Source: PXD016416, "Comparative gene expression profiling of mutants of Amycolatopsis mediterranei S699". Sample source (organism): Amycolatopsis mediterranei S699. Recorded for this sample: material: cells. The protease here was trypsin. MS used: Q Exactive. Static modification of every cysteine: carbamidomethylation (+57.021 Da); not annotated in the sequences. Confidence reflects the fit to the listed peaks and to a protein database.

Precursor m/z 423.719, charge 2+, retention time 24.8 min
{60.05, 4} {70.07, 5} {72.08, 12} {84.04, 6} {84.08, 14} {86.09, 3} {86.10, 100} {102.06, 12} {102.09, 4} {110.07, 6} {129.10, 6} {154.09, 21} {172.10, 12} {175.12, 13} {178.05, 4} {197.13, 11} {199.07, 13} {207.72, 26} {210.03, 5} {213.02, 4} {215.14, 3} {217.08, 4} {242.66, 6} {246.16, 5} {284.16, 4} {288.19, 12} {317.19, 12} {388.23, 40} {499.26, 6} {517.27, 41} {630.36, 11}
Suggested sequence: ESIEAAAR (99%)
PTMs: none; Theoretical neutral mass: 845.4243 Da; Cleavages seen: 6 of 7; Source protein: Pyruvate carboxylase (RAM_08940, A0A9R0NT92); Residues: 179-186; Protein's organism: Amycolatopsis mediterranei; Neutral mass: 845.423 Da
What each peak is: {"y1": 175.12, "y2": 246.16, "y3": 317.19, "y4": 388.23, "y5": 517.27, "y6": 630.36, "b2": 217.08, "y5-18": 499.26, "b2-18": 199.07, "a1": 102.06, "imm. S": 60.05, "imm. E-18": 84.04, "imm. L/I": 86.10}